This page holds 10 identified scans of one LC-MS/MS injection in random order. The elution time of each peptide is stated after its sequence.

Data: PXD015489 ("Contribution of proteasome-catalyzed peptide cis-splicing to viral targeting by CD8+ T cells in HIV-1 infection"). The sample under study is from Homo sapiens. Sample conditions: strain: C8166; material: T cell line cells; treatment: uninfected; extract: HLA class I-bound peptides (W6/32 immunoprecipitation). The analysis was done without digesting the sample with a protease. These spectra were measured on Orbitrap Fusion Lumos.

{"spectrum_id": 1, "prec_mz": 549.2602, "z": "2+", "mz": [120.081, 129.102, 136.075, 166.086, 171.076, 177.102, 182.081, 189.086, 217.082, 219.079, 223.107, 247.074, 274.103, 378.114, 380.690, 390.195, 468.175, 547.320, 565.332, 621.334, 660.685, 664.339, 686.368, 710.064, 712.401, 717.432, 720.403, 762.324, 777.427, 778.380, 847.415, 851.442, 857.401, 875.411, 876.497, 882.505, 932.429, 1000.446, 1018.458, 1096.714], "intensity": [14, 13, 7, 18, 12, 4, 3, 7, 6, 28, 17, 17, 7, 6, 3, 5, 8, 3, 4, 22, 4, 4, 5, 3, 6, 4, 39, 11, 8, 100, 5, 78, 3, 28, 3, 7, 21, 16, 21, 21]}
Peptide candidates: {"DMMVRELGF": "99%"}
Marked peaks: immonium F 120.081; y1 166.086; a2 219.079; y2 223.107; b2 247.074; b3 378.114; y5 621.334; y6 720.403; b6 762.324; a7 847.415; y7 851.442; b7-H2O 857.401; b7 875.411; b8 932.429
Likely interfering peptide: SEGLFSAKLF, 2+, precursor 549.79. Ions: b2 217.082; b3 274.103; y5 565.332; y6 712.401; y8 882.505
RT: 70.6 min

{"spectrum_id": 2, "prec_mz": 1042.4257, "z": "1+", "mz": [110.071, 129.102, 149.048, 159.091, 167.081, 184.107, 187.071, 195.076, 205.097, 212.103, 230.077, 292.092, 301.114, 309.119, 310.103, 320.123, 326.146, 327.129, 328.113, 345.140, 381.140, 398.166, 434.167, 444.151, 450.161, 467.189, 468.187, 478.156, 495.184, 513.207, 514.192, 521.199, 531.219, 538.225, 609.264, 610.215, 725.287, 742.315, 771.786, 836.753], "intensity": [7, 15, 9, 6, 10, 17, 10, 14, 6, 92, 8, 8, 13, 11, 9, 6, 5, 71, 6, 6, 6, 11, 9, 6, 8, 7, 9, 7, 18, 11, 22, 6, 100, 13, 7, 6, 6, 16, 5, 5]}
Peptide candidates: {"GENPNPNDW": "99%"}
Marked peaks: immonium W 159.091; internal NP-CO 184.107; b2 187.071; y1 205.097; internal NP 212.103; internal ND 230.077; b3 301.114; y2 320.123; internal NPN 326.146; internal PND 327.129; b4-NH3 381.140; b4 398.166; y3 434.167; b5-NH3 495.184; y4-H2O 513.207; y4-NH3 514.192; y4 531.219; internal PNPND 538.225; b6 609.264; y6-NH3 725.287; y6 742.315
RT: 44.1 min

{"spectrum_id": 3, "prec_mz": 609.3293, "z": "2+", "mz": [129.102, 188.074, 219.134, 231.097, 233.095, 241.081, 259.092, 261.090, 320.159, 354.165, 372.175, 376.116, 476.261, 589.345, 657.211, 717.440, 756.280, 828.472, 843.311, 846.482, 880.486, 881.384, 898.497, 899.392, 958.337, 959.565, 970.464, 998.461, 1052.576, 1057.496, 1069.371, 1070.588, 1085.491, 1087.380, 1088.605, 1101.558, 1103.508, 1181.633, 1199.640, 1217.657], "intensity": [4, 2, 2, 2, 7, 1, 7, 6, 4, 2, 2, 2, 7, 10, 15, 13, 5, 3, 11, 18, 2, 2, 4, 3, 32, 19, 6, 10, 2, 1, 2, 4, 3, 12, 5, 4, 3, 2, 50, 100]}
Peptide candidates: {"EEIEKIRPGF": "99%"}
Marked peaks: a2 231.097; b2-H2O 241.081; b2 259.092; y3 320.159; b3-H2O 354.165; b3 372.175; y4 476.261; y5 589.345; y6 717.440; y7-H2O 828.472; y7 846.482; b7-H2O 880.486; b7 898.497; y8 959.565; b9 1052.576; y9-H2O 1070.588; y9 1088.605; precursor 1217.657
RT: 38.7 min

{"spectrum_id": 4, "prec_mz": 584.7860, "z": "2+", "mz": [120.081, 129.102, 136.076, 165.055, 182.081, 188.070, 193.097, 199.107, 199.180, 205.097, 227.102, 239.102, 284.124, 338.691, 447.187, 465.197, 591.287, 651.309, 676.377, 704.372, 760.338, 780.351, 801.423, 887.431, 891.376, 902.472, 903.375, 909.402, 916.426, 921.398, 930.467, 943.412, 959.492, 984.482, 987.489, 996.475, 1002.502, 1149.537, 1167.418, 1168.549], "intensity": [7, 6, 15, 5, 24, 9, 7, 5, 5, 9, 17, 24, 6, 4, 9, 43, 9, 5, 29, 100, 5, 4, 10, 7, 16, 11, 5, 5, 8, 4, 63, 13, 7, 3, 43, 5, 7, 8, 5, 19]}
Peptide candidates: {"ATDRFLPEGY": "99%"}
Marked peaks: immonium F 120.081; immonium Y 136.076; y1 182.081; internal PE-CO 199.107; internal PE 227.102; y2 239.102; internal PEG 284.124; y4-H2O 447.187; y4 465.197; b5 591.287; a6 676.377; b6 704.372; b7 801.423; a8 902.472; b8 930.467; a9 959.492; b9 987.489; y8 996.475
RT: 50.6 min

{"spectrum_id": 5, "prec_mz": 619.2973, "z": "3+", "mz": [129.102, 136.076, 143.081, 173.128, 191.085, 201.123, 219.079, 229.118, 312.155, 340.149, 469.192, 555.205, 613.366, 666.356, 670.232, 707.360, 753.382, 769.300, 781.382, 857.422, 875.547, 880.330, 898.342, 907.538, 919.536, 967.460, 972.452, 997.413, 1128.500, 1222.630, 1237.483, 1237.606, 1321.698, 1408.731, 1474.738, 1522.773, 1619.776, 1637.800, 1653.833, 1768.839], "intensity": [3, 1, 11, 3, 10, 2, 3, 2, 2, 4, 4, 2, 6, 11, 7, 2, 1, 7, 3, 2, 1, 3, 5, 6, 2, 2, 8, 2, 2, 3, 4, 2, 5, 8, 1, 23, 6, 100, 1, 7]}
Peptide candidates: {"SMDNSVRVWDIRNTY": "99%"}
Marked peaks: immonium Y 136.076; a2 191.085; internal DI-CO 201.123; b2 219.079; internal DI 229.118; y5 666.356; y12-NH3++ 753.382; y6 781.382; y7 967.460; y9 1222.630; y10 1321.698; y11 1408.731; y12 1522.773; y13-H2O 1619.776; y13 1637.800; y14 1768.839
RT: 54.2 min

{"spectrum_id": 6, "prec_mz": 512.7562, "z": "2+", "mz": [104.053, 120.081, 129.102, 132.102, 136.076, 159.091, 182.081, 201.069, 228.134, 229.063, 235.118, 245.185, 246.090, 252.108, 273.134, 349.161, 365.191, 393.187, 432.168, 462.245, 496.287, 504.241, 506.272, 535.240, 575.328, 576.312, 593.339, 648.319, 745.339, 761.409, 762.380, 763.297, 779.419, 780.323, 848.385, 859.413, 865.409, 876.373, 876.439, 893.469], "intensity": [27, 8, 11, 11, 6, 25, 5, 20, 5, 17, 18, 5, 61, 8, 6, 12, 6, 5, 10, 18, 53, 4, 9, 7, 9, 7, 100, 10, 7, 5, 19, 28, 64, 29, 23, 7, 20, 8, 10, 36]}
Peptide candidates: {"MNWPHNLL": "99%"}
Marked peaks: immonium M 104.053; y1 132.102; immonium W 159.091; internal NL 228.134; b2-NH3 229.063; internal PH 235.118; y2 245.185; b2 246.090; internal HN 252.108; internal PHN 349.161; internal HNL 365.191; b3 432.168; internal PHNL 462.245; y4 496.287; precursor-NH3++ 504.241; internal NWPH 535.240; y5-NH3 576.312; y5 593.339; b6-NH3 763.297; y6 779.419; b6 780.323; b7-NH3 876.373; y7-NH3 876.439; y7 893.469
RT: 61.5 min

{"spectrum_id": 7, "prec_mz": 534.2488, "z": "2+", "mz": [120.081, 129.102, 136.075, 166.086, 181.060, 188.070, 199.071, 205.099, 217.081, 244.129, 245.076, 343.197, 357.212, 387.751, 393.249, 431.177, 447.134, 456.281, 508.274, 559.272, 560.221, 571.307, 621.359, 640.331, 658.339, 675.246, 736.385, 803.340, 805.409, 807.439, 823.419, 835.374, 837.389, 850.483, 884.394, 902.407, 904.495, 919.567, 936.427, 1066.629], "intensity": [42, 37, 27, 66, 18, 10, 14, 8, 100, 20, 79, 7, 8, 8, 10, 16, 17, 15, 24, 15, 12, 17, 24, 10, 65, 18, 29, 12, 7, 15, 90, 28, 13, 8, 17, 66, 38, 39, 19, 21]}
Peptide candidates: {"DESDLDKVF": "99%"}
Marked peaks: immonium F 120.081; y1 166.086; a2 217.081; internal DK 244.129; b2 245.076; internal DKV 343.197; internal LDK 357.212; y3 393.249; internal SDLD 431.177; b4 447.134; internal LDKV 456.281; y4 508.274; b5 560.221; y5 621.359; b6 675.246; y6 736.385; b7 803.340; y7-H2O 805.409; y7 823.419; b8-H2O 884.394; b8 902.407
RT: 60.4 min

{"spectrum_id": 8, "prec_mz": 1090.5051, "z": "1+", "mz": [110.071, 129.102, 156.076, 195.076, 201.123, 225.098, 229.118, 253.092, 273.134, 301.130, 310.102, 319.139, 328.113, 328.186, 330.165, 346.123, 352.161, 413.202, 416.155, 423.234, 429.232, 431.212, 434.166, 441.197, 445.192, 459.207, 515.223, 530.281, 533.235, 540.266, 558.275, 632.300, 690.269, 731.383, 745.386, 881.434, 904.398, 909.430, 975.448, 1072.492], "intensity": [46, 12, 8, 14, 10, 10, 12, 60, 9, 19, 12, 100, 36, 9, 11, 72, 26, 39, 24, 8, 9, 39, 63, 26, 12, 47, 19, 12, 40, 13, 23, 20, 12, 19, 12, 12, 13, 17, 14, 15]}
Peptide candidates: {"ETDIVVDHY": "99%"}
Marked peaks: immonium H 110.071; internal DI-CO 201.123; internal DH-CO 225.098; internal DI 229.118; internal DH 253.092; y2-H2O 301.130; y2 319.139; internal DIV 328.186; internal TDI 330.165; b3 346.123; internal VDH 352.161; y3-H2O 416.155; internal TDIV 429.232; a4 431.212; y3 434.166; b4-H2O 441.197; b4 459.207; y4-H2O 515.223; a5 530.281; y4 533.235; b5-H2O 540.266; b5 558.275; y5 632.300; y6 745.386; a8 881.434; b8 909.430; precursor-H2O 1072.492
RT: 42.3 min

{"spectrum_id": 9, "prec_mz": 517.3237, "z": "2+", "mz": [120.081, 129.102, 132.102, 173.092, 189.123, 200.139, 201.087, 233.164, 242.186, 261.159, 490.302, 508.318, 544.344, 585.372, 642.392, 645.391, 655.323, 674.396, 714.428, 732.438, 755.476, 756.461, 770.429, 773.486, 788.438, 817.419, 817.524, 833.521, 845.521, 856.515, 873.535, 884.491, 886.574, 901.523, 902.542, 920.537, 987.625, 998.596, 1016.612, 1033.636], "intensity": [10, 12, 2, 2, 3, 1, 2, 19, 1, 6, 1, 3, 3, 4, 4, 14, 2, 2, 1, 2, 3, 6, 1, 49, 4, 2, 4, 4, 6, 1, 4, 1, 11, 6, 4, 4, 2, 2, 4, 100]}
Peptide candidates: {"FLKTKNLGL": "99%"}
Marked peaks: immonium F 120.081; y1 132.102; y2 189.123; a2 233.164; internal LK 242.186; b2 261.159; b4 490.302; precursor-H2O++ 508.318; y5 544.344; y6 645.391; b6-H2O 714.428; b6 732.438; y7-H2O 755.476; y7-NH3 756.461; y7 773.486; a7 817.524; b7 845.521; y8 886.574; b8 902.542; precursor 1033.636
RT: 37.8 min

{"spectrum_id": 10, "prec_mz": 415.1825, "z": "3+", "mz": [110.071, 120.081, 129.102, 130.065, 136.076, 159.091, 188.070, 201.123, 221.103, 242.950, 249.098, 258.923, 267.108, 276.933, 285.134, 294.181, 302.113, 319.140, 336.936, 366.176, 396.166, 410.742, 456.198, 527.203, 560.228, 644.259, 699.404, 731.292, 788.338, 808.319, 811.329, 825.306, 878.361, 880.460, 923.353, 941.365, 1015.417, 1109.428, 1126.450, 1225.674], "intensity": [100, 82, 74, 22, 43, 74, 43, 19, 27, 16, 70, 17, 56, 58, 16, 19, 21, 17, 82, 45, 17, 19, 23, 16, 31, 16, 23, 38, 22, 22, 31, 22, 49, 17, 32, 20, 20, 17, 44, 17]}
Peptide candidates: {"VEHFSGMHNW": "99%"}
Marked peaks: immonium H 110.071; immonium F 120.081; immonium W 159.091; a2 201.123; internal EH-H2O 249.098; internal EH 267.108; internal HF 285.134; y2-NH3 302.113; y2 319.140; b3 366.176; y3 456.198; y5 644.259; y6 731.292; b7 788.338; y7 878.361; y8 1015.417; y9-H2O 1126.450
RT: 36.2 min